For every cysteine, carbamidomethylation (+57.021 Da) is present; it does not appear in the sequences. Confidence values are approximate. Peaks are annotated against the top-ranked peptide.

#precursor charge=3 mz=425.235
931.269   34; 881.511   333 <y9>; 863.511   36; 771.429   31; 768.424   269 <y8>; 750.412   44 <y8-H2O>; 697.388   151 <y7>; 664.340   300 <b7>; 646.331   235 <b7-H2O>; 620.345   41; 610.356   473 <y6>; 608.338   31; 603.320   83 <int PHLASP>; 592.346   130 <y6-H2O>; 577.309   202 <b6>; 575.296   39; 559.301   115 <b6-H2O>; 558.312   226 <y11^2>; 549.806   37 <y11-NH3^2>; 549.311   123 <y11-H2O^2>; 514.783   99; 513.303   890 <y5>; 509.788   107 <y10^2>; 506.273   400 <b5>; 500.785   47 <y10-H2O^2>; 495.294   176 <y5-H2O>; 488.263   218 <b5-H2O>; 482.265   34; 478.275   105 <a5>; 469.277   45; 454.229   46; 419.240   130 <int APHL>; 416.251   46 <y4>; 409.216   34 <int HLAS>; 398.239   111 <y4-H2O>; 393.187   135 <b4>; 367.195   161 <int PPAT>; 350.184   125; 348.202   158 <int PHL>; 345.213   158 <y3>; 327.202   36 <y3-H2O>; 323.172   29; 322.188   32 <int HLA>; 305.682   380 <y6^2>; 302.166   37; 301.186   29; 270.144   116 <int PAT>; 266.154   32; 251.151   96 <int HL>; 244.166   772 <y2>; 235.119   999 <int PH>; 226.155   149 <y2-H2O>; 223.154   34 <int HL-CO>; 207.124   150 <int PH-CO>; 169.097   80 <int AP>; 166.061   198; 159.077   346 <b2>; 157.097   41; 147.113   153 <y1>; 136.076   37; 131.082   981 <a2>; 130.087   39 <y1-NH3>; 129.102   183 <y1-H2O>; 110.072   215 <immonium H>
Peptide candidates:
1. SAPHLASPPATPK | high, 99%
Bonds covered: 11 of 12; Source protein: Transcription factor Gibbin (AHDC1, Q5TGY3); Protein positions: 1501-1513; Protein's organism: Homo sapiens; Precursor neutral mass: 1272.683 Da

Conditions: Organism(s): Homo sapiens. The peptide ions were fragmented by HCD.